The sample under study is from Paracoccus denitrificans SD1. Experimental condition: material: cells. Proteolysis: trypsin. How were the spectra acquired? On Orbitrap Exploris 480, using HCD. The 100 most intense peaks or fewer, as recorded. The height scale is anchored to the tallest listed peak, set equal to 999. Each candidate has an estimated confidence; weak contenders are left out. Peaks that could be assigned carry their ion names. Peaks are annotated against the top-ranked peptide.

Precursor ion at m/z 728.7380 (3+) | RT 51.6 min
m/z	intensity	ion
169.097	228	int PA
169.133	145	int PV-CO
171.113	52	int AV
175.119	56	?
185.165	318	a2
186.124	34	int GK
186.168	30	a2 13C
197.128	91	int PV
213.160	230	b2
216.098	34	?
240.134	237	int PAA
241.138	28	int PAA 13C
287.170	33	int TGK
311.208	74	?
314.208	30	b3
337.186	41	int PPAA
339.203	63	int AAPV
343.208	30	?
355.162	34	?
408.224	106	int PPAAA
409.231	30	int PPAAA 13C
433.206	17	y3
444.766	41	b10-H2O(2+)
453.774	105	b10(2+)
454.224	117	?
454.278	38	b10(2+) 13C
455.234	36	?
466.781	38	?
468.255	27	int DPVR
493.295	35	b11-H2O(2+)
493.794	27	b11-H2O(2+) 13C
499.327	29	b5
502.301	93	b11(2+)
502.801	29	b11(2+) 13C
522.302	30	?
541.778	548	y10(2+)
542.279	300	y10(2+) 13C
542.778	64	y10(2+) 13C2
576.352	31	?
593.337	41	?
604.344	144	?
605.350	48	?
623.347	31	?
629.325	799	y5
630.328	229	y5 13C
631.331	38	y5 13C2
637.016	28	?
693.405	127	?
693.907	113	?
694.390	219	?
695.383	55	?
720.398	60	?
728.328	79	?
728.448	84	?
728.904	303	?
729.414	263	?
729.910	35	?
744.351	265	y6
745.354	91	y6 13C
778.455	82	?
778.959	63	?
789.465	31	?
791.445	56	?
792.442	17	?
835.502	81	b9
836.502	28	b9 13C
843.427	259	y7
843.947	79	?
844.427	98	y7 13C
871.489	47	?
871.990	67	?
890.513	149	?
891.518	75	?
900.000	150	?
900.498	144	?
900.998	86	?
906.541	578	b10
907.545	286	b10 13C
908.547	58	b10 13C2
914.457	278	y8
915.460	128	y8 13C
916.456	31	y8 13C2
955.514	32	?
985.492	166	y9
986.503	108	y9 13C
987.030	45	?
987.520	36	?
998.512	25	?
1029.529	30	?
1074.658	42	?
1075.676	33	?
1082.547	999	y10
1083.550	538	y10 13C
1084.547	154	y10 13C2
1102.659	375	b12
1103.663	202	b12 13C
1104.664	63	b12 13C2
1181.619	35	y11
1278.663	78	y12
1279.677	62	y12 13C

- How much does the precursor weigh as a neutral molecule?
  A neutral mass of 2183.192 Da follows from (m/z − 1.00728) × 3.

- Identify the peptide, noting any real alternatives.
  LVTGKPPAAAPVPAAVDPVREE 0.99

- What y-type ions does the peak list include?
  y3, y5, y6, y7, y8, y9, y10, y11 and y12.

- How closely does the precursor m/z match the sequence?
  The error is -1.3 ppm, given a calculated m/z of 728.7389.

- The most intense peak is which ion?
  The signal at m/z 1082.547 corresponds to y10, namely the last 10 residues (PAAVDPVREE), charge 1+.